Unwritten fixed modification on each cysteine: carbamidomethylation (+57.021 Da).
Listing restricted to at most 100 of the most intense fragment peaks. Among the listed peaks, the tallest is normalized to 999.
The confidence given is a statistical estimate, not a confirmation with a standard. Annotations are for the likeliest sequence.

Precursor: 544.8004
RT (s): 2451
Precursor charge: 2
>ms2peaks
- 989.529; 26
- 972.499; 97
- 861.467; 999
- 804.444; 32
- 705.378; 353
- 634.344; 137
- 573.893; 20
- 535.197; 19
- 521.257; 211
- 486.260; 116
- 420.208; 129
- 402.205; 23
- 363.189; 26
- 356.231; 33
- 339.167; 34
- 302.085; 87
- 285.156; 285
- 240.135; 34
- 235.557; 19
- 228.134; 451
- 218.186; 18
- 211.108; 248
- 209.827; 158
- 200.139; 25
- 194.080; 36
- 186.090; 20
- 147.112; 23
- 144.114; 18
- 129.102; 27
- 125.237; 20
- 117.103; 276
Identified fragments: y1 = 147.112; y3 = 363.189; y4 = 420.208; y5 = 521.257; y6 = 634.344; y7 = 705.378; y8 = 804.444; y9 = 861.467; y10 = 989.529; b2 = 228.134; b3 = 285.156; y1-H2O = 129.102; y4-H2O = 402.205; y10-NH3 = 972.499; y10-H2O++ = 486.260; b2-NH3 = 211.108; a2 = 200.139
Proposed sequence: VQGVALTGSEK, confident, 99%
Modifications: none
Chemical formula: C46H81N13O17
Explained intensity: 80%
Bond coverage: 9 of 10

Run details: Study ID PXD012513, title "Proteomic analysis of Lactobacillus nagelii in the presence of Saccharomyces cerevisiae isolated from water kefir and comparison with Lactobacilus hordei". Sample details: organism: Liquorilactobacillus hordei; strain: TMW 1.1822; material: whole culture cells; treatment: none (single culture); time: 10 hour; medium: water kefir medium. Protein cleavage by trypsin. Instrument: Q Exactive HF, HCD.